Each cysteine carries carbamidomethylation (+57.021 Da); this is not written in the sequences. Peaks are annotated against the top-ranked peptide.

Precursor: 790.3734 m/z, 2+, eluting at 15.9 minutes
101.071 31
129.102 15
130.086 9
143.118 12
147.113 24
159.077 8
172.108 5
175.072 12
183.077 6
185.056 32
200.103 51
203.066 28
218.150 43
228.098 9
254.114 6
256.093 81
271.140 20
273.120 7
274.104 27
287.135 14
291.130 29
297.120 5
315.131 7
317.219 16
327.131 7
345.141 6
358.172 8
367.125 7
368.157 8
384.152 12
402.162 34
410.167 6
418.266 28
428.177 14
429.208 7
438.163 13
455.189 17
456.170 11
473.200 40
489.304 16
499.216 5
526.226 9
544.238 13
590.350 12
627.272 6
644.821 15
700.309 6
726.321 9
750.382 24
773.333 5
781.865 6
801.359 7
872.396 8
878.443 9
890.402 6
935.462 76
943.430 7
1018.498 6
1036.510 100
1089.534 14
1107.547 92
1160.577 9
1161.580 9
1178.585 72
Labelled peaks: 101.071 immonium Q; 129.102 y1-H2O; 130.086 y1-NH3; 147.113 y1; 159.077 SA internal; 172.108 AQ-CO internal; 175.072 a2; 185.056 b2-H2O; 200.103 AQ internal; 203.066 b2; 218.150 y2; 256.093 b3-H2O; 271.140 AQA internal; 274.104 b3; 287.135 SAQ internal; 317.219 y3; 358.172 SAQA internal; 384.152 b4-H2O; 402.162 b4; 418.266 y4; 455.189 b5-H2O; 456.170 b5-NH3; 473.200 b5; 489.304 y5; 526.226 b6-H2O; 544.238 b6; 590.350 y6; 627.272 b7-H2O; 644.821 y13-H2O²⁺; 750.382 y7; 781.865 precursor-NH3²⁺; 878.443 y8; 935.462 y9; 1018.498 y10-H2O; 1036.510 y10; 1089.534 y11-H2O; 1107.547 y11; 1160.577 y12-H2O; 1161.580 y12-H2O iso1; 1178.585 y12
ID: DSAQAATGQCTATVAK
Match probability: 99%
Elemental formula: C62H106N20O26S
Calculated monoisotopic mass: 1578.7308 Da
Stretches of unproven order: D1-S2

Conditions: The protease used was trypsin. MS instrument: Q Exactive HF-X.